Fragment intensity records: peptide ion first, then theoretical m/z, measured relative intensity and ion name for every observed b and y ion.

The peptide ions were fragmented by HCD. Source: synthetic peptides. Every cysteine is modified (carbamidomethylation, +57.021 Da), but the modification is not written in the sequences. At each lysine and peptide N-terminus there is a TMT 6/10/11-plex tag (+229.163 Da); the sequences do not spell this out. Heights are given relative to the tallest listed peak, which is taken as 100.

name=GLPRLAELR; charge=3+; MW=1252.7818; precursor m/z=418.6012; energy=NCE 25
mz;Relative intensity;label
175.119;11.0;y1
287.192;2.0;b1
288.203;52.0;y2
301.187;1.0;y5^2+
327.218;13.0;b4^2+
383.760;1.0;b5^2+
400.276;14.0;b2
417.246;4.0;y3
427.764;2.0;y7^2+
483.800;100.0;b7^2+
484.306;50.0;y8^2+
488.283;10.0;y4
540.342;16.0;b8^2+
601.367;12.0;y5

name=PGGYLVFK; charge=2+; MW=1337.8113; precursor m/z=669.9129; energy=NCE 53
mz;Relative intensity;label
327.223;4.0;b1
376.276;47.0;y1
384.244;43.0;b2
441.266;100.0;b3
478.294;4.0;y6^2+
523.344;30.0;y2
604.329;78.0;b4
622.413;10.0;y3
717.413;19.0;b5
735.497;2.0;y4
816.482;3.0;b6

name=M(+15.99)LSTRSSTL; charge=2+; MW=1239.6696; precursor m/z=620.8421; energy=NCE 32
mz;Relative intensity;label
132.102;24.0;y1
233.150;88.0;y2
377.206;84.0;b1
417.739;84.0;b5^2+
461.255;28.0;b6^2+
490.290;40.0;b2
504.771;24.0;b7^2+
555.295;96.0;b8^2+
563.315;32.0;y5
577.322;36.0;b3
664.362;32.0;y6
678.369;20.0;b4
751.394;72.0;y7
864.479;100.0;y8